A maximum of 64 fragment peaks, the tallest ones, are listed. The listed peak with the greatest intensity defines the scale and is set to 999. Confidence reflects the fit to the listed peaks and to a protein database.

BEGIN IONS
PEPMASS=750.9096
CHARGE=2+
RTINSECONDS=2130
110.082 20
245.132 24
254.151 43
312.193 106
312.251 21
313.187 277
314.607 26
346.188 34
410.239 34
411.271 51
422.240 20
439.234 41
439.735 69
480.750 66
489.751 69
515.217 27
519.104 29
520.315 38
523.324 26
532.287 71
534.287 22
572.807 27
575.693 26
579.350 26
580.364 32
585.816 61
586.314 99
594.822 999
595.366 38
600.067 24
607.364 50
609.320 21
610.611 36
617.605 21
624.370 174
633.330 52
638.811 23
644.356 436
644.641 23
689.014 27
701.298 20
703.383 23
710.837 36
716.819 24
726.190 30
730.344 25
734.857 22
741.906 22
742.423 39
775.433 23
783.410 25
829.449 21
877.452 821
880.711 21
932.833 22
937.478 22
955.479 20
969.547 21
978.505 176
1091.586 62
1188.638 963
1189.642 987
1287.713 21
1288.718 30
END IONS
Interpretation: NVVPLTPFTTQQR (prob. 99%)
Elemental formula: C67H109N19O20
Explained intensity: 83%
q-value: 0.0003
Observed mass: 1499.805 Da
Stretches of unproven order: N1-V2, P7-F8, T10-R13
Fragment ions:
594.822  y10^2+
1189.642  y10 isotope
1188.638  y10
877.452  y7
644.356  y11^2+
313.187  b3
978.505  y8
624.370  b6
312.193  int. PLT
586.314  y10-NH3^2+
532.287  y4
489.751  y8^2+
480.750  y8-H2O^2+
1091.586  y9
585.816  y10-H2O^2+
633.330  y5
439.234  y7^2+
410.239  b4
1288.718  y11 isotope
523.324  b5
741.906  prec-H2O^2+
969.547  b9
1287.713  y11

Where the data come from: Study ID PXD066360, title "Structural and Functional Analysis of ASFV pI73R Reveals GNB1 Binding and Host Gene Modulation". Origin (species): Sus scrofa domesticus. Protease: trypsin. The data come from timsTOF Pro.